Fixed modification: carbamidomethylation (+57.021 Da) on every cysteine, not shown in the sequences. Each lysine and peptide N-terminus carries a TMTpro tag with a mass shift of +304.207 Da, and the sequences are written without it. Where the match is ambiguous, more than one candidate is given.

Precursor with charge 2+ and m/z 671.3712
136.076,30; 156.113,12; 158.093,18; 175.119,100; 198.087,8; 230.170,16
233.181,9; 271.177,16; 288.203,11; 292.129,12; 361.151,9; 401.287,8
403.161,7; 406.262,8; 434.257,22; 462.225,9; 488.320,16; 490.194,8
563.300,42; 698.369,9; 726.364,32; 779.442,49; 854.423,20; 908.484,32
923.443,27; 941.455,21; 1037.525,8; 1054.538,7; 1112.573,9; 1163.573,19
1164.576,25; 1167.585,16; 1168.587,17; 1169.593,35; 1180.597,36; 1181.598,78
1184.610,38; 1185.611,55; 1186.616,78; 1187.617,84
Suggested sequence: EEYQSLIR
Probability: 0.99
Next best: none found
Elemental formula: C53[13C]7H97N13[15N]2O19 | Precursor mass error: +1.3 ppm | Explained intensity: 45% | Cleavages seen: 7 of 7 | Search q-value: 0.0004 | Neutral mass: 1340.728 Da
Peak identities:
Y immonium: 136.08
y1-NH3: 158.09
y1: 175.12
y2-NH3: 271.18
y2: 288.20
int. YQ: 292.13
y3: 401.29
a1: 406.26
b1: 434.26
y4: 488.32
b2: 563.30
a3: 698.37
b3: 726.36
y6: 779.44
b4: 854.42
y7: 908.48
b5-H2O: 923.44
b5: 941.46
b6: 1054.54

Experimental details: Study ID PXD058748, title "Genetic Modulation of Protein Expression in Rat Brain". The origin of the sample is Rattus norvegicus. Recorded for this sample: material: whole brain. For digestion, trypsin was used. The mass spectrometer used was Orbitrap Fusion, with HCD as the fragmentation method.